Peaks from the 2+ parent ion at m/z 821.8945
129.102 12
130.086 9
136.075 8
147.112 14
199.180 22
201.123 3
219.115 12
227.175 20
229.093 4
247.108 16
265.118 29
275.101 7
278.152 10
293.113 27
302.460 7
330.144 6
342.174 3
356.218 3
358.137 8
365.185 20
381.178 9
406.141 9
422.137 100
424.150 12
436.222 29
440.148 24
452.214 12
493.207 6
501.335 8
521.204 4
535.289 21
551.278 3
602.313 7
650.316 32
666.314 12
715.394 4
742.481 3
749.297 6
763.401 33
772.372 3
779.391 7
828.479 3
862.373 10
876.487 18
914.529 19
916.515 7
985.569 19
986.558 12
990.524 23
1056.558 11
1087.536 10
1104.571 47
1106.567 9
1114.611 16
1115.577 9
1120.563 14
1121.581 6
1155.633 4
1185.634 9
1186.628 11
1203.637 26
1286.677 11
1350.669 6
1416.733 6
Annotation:
b3-H2O	422.14
y10	1104.57
y7	763.40
y6	650.32
a2	265.12
y4	436.22
b2	293.11
y11	1203.64
b3	440.15
y9	990.52
y5	535.29
y3	365.19
y8	876.49
y1	147.11
y1-H2O	129.10
y12-CH4SO	1286.68
y11-H2O M+1	1186.63
y2	278.15
b7-H2O	862.37
y10-NH3	1087.54
y11-H2O	1185.63
y1-NH3	130.09
imm Y	136.08
b2-H2O	275.10
y12	1350.67
b6-H2O	749.30
b4-H2O	521.20
int(NN)	229.09
int(NNL)	342.17
Ranking:
1. EYM(+15.99)VNNLIDVASMK, 99%
Mods: oxidation on M3
Formula: C70H115N17O24S2
Protein: Uncharacterized protein (A0A7M7TCF4)
Residues: 487-500
Organism: Nasonia vitripennis
Probably co-isolated: ILETAEAGDQLGALIK, charge 2, m/z 821.46; its peaks: b2 227.18, b3 356.22, y5 501.34, y7 742.48, y9 914.53, y10 985.57, y11 1114.61

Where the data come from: The sample was sourced from Nasonia vitripennis. The proteins were cleaved with trypsin. Data acquired on Q Exactive HF.